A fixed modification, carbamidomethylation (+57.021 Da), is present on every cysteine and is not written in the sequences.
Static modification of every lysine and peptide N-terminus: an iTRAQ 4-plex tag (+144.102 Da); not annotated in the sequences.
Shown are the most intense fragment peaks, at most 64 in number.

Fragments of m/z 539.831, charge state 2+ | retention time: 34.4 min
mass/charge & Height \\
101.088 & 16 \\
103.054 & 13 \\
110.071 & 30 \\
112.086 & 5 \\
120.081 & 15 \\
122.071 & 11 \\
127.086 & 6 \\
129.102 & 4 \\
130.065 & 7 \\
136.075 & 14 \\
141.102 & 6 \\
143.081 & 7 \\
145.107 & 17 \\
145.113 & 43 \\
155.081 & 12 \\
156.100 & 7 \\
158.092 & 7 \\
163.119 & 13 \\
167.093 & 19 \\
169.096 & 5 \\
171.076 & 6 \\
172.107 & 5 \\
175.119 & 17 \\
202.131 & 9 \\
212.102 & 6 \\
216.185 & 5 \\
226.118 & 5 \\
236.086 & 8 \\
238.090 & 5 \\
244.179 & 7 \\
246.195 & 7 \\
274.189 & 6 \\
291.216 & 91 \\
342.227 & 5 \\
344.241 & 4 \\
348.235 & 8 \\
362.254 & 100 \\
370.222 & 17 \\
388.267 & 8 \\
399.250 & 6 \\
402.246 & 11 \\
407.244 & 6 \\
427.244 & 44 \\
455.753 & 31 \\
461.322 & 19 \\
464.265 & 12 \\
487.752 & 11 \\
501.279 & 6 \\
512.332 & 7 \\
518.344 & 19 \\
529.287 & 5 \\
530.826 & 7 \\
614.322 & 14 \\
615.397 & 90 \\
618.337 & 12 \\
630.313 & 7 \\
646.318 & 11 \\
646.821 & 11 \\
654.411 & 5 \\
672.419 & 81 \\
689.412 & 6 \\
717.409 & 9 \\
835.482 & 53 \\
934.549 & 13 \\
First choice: VYGPGVAK (very high, 99%)
Formula: C45[13C]6H83N11[15N]2O12 | Calculated monoisotopic mass: 1077.6426 Da | Intensity explained: 53% | Backbone bonds with an ion: 7 of 7 | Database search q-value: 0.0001 | Protein's organism: Homo sapiens | Precursor neutral mass: 1077.647 Da | Residues whose order the peaks leave open: none
Peak identities:
- GP-CO internal, 127.086
- Imm-Y, 136.075
- GP internal, 155.081
- GPG internal, 212.102
- a1, 216.185
- b1, 244.179
- y1-NH3, 274.189
- y1, 291.216
- y2-H2O, 344.241
- y2, 362.254
- b2, 407.244
- y3, 461.322
- b3, 464.265
- y4, 518.344
- p-H2O++, 530.826
- y5, 615.397
- b5, 618.337
- y6, 672.419
- a6, 689.412
- b6, 717.409
- y7, 835.482

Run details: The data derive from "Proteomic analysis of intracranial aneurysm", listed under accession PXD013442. Sample: Homo sapiens. The sample: material: brain vessel tissue; groups in itraq mix: control and three intracranial aneurysm subgroups (pooled). Proteolytic enzyme: trypsin. Spectra were acquired by HCD fragmentation; the instrument was LTQ Orbitrap.